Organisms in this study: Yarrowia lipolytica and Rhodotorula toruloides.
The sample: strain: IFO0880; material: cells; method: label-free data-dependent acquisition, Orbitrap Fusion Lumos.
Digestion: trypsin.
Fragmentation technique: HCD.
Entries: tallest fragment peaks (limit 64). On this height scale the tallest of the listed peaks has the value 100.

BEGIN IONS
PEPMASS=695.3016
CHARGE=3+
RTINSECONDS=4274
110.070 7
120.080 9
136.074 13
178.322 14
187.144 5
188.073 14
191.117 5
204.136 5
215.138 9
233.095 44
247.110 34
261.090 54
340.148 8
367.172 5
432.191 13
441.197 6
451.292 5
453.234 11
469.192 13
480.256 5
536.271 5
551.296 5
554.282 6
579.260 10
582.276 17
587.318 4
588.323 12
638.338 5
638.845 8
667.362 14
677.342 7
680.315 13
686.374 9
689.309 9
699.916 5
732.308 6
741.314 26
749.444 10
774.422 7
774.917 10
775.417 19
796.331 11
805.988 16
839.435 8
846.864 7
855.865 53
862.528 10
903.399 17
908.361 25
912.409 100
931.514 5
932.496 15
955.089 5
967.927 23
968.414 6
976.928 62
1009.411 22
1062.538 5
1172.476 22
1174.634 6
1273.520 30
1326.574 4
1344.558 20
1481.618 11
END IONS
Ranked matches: {"MEITQHATYTC[Nethylmaleimide]TFC[Nethylmaleimide]GK": 0.99}
Monoisotopic mass: 2082.8849 Da
Precursor error: -0.9 ppm
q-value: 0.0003
Species: Rhodotorula toruloides
Annotated peaks: {"y2+": 204.136, "y3+": 432.191, "y4+": 579.260, "y6+": 908.361, "y7+": 1009.411, "y8+": 1172.476, "y9+": 1273.520, "y10+": 1344.558, "y11+": 1481.618, "y11++": 741.314, "y13++": 855.865, "y15++": 976.928, "b2+": 261.090, "y11-H2O++": 732.308, "y12-H2O++": 796.331, "y13-H2O++": 846.864, "y14-H2O++": 903.399, "y15-H2O++": 967.927, "y15-NH3++": 968.414, "a2+": 233.095, "internal-IT-CO": 187.144, "internal-IT": 215.138, "internal-TQH": 367.172, "internal-ITQH": 480.256, "immonium H": 110.070, "immonium F": 120.080, "immonium Y": 136.074}